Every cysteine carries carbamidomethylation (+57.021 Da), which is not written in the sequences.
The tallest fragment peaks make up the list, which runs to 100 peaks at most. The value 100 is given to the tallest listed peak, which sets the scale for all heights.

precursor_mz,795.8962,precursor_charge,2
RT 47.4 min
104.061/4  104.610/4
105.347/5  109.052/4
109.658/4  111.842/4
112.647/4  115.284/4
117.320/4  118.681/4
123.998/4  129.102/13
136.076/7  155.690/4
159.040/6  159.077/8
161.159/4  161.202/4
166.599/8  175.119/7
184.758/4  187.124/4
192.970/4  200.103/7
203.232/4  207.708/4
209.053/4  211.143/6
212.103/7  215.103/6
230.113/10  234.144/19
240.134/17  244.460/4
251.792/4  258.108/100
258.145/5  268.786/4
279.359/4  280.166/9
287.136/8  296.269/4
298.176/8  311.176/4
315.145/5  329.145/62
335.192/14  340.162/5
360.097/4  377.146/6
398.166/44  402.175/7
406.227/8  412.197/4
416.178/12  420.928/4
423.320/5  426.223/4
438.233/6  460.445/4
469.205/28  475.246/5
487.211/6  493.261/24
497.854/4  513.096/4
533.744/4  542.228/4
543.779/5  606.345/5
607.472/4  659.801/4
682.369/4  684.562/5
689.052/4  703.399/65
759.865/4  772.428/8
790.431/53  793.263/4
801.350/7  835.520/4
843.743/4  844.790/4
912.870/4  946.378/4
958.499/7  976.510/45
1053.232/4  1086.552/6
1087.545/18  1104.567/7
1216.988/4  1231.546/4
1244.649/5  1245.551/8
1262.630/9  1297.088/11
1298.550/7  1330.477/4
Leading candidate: [Carbamyl]-DVASAQWSPLSATSK (prob. 0.99)
Mods: carbamylation on the N-terminus | Formula: C68H107N19O25 | Precursor mass error: +5.8 ppm | Source protein: Titin (TTN, Q8WZ42) | Organism: Homo sapiens
Interpreted peaks: [(129.10, "y1-H2O"), (159.04, "b1"), (159.08, "internal-AS"), (200.10, "internal-AQ"), (211.14, "internal-PL"), (230.11, "a2"), (234.14, "y2"), (240.13, "internal-VAS-H2O"), (258.11, "b2"), (258.15, "internal-VAS"), (280.17, "internal-SPL-H2O"), (287.14, "internal-SAQ"), (298.18, "internal-SPL"), (315.15, "internal-QW"), (329.15, "b3"), (335.19, "y3"), (398.17, "b4-H2O"), (402.18, "internal-QWS"), (406.23, "y4"), (416.18, "b4"), (469.21, "b5-H2O"), (475.25, "y5-H2O"), (487.21, "b5"), (493.26, "y5"), (543.78, "y10-H2O(2+)"), (606.35, "y6"), (703.40, "y7"), (790.43, "y8"), (801.35, "b7"), (958.50, "y9-H2O"), (976.51, "y9"), (1086.55, "y10-H2O"), (1087.55, "y10-NH3"), (1104.57, "y10"), (1262.63, "y12")]

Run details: Species: Homo sapiens. The sample: clinical group: histologically normal; time: adult; material: heart; extract: basic reversed-phase peptide fractionation; method: basic reversed-phase fractionation, LTQ Orbitrap Velos; fraction: 11. The digest was prepared with trypsin. Note that fragmentation was by HCD.